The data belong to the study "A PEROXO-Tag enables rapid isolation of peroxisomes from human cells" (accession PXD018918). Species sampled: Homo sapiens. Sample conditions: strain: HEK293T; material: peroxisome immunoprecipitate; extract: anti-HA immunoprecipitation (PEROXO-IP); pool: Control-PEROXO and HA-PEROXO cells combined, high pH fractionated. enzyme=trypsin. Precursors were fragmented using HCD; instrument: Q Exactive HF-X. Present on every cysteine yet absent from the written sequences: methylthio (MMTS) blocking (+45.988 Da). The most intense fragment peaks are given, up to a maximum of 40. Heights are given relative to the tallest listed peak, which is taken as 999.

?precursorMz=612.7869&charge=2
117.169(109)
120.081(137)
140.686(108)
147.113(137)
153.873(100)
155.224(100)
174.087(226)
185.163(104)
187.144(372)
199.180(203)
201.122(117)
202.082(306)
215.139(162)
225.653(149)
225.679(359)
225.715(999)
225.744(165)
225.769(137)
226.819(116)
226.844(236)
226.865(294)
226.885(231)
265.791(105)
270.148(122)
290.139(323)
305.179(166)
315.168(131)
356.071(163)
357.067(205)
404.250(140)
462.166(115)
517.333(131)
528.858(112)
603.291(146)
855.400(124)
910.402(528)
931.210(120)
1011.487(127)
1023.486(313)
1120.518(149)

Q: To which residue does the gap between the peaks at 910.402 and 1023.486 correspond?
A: Subtraction gives 113.084, which matches the residue mass of leucine or isoleucine (L/I) (113.084).

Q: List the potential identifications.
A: {"NSLDCEIVSAK": "fairly confident"}

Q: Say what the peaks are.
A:
y1	147.113
y3	305.179
y4	404.250
y5	517.333
y8	910.402
y9	1023.486
b2	202.082
b3	315.168
y2-NH3	201.122
a2	174.087

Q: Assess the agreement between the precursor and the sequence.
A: +5.4 ppm, based on a calculated m/z of 612.7836.